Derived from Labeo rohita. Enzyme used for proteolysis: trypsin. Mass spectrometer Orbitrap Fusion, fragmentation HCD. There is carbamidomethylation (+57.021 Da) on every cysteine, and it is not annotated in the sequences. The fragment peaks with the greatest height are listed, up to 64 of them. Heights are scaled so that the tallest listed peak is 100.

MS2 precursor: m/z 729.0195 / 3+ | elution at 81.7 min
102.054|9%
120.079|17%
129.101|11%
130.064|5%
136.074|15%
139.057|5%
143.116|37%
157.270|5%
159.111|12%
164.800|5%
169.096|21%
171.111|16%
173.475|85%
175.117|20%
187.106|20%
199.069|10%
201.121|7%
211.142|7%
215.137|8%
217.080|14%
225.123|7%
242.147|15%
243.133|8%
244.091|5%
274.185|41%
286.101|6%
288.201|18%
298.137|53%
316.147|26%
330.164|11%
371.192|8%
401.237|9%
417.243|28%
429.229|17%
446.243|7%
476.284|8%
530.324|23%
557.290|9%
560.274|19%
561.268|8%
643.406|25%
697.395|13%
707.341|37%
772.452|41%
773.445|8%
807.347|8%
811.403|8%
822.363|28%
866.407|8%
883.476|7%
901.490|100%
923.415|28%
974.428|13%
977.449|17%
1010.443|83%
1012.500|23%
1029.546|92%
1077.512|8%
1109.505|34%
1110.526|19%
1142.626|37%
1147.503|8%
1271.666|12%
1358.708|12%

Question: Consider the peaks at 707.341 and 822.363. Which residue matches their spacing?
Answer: The gap amounts to 115.022; the matching residue is aspartate (D) at residue mass 115.027.

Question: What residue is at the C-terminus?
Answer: Residue: arginine (R).

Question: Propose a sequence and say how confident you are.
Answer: GILGYTEDQVVSTDFNGDVR, probability 0.99

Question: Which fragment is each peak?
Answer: 175.117: y1; 274.185: y2; 560.274: y5; 707.341: y6; 822.363: y7; 923.415: y8; 1010.443: y9; 1109.505: y10; 171.111: b2; 977.449: b9; 143.116: a2; 102.054: E immonium; 120.079: F immonium; 136.074: Y immonium
Likely interfering peptide: VSELQEELLELR, 2+, precursor 729.40. Ions: 187.106: b2; 288.201: y2; 316.147: b3; 417.243: y3; 429.229: b4; 530.324: y4; 557.290: b5; 643.406: y5; 772.452: y6; 901.490: y7; 1029.546: y8; 1142.626: y9; 1271.666: y10; 1358.708: y11